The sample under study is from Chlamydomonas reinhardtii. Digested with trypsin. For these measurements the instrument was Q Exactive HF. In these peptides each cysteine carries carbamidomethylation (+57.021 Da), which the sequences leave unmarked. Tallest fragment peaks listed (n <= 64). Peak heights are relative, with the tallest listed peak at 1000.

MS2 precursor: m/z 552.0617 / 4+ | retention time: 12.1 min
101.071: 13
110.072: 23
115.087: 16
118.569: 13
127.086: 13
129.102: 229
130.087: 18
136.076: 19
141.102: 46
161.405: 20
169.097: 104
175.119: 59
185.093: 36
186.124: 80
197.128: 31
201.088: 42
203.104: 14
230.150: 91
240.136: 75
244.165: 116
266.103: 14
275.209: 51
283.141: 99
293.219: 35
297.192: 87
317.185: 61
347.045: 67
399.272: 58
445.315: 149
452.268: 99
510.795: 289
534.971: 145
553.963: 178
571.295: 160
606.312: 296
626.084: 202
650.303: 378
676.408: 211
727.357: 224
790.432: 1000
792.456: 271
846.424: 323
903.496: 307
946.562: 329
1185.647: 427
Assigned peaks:
- y2 +KK, 275.21
- y4 +VA, 445.32
- y7 +DTE, 790.43
- y8++ +L, 452.27
- y11 +PAN, 1185.65
- b2 +TK, 230.15
- b3 +S, 317.19
- b11++, 510.80
- y1-H2O, 129.10
- y1-NH3, 130.09
- APA internal, 240.14
- PAN internal, 283.14
- PAK internal, 297.19
Candidates, best first: {"TKSPAKPAPAAPANLDTEVAKK": "strong"}
Chemical formula: C97H165N27O31
Theoretical neutral mass: 2204.2165 Da
Explained intensity: 41%
Bond coverage: 7 of 21
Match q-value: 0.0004
Protein: PB1 domain-containing protein (CHLRE_10g430501v5, A0A2K3D9U2)
Protein positions: 6-27
Protein's organism: Chlamydomonas reinhardtii
Measured neutral mass: 2204.218 Da
Residues the ladder does not order: T1-K2, P4-A11, P12-N14, D16-E18, V19-A20